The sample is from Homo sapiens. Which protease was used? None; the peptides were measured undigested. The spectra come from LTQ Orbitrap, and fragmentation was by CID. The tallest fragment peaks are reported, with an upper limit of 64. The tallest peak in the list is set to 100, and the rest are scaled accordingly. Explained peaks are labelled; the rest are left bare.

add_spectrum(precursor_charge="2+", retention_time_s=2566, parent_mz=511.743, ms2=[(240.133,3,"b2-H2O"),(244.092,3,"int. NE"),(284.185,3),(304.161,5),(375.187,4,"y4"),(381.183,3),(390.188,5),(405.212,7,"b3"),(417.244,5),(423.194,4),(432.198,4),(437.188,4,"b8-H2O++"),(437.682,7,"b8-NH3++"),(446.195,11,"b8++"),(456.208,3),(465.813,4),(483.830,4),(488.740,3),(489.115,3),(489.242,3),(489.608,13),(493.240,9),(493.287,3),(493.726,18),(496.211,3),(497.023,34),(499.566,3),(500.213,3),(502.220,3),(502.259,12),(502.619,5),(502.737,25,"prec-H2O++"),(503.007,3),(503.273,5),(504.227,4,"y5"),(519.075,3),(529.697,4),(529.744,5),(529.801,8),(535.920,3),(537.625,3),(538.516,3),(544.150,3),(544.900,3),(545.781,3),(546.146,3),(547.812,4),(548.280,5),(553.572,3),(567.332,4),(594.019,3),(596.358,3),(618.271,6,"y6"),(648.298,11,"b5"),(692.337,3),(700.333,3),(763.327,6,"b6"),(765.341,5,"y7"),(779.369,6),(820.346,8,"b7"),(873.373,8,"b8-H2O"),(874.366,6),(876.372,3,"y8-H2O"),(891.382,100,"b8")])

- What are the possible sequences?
  KEFNEDGAL (firm)

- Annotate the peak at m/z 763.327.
  The peak at m/z 763.327 is b6: the first 6 residues (KEFNED), charge 1+.

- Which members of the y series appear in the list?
  y4, y5, y6 and y7.